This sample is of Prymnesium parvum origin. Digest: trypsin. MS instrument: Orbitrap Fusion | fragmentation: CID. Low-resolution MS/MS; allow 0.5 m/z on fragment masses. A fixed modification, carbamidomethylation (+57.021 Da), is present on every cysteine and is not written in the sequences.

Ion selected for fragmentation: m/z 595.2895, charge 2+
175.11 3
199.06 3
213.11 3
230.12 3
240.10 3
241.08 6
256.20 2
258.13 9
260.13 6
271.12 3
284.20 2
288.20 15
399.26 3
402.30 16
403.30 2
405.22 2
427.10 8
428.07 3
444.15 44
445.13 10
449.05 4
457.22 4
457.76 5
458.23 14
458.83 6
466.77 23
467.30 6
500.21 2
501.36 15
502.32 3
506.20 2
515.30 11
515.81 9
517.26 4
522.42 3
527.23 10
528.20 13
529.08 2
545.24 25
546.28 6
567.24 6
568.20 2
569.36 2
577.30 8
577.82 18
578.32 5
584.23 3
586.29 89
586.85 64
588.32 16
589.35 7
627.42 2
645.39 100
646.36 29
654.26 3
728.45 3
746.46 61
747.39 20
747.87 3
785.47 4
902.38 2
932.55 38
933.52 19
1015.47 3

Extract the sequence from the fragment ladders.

From precursor m/z 595.2895 and charge 2+, the neutral mass comes to 1188.564 Da.

Stepping through the y ions from the C-terminus, beginning from water plus a proton (19.018):
y1 175.11: +156.09 = R
y2 288.20: +113.09 = L/I
y3 402.30: +114.10 = N
y4 501.36: +99.06 = V
y5 588.32: +86.96 = S
y6 645.39: +57.07 = G
y7 746.46: +101.07 = T
y8 932.55: +186.09 = W
The gap from the last y ion to the whole peptide (MH+) is 257.02, which corresponds to a gap, perhaps A + W, or C(+57.02) + P, or E + K/Q, or R + T

b ladder, read from the N-terminal end, beginning with a proton (1.007):
b2 258.13: +257.12 = a gap, perhaps A + W, or C(+57.02) + P, or E + K/Q, or R + T
b3 444.15: +186.02 = W
b4 545.24: +101.09 = T
b ion 902.38: +357.14 = a stretch that the mass alone does not identify
b ion 1015.47: +113.09 = L/I
From the final b ion to the whole peptide (MH+ minus water): 156.09 = R

Sequence with mass gaps: [257.12]WTGSVNLR. Each L may be isoleucine.

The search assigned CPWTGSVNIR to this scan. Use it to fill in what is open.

257.12 = C[Carbamidomethyl]P (calculated 257.083)
Total: 1188.571 Da calculated, 1188.564 Da from the precursor.

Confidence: near certain, 99%
Labelled peaks:
ion	m/z
y1	175.11
y2	288.20
y3	402.30
y4	501.36
y5	588.32
y6	645.39
y7	746.46
y8	932.55
y8++	466.77
y9++	515.30
b2	258.13
b3	444.15
b4	545.24
b8	902.38
b9	1015.47
y2-NH3	271.12
y6-H2O	627.42
y7-H2O	728.45
b2-H2O	240.10
b4-H2O	527.23
b4-NH3	528.20
b5-H2O	584.23
a2	230.12
a4	517.26
prec-H2O++	586.29
y3 iso1	403.30
b3 iso1	445.13
y4 iso1	502.32
b4-NH3 iso1	529.08
b4 iso1	546.28
y5 iso1	589.35
y6 iso1	646.36
y7 iso1	747.39
y8 iso1	933.52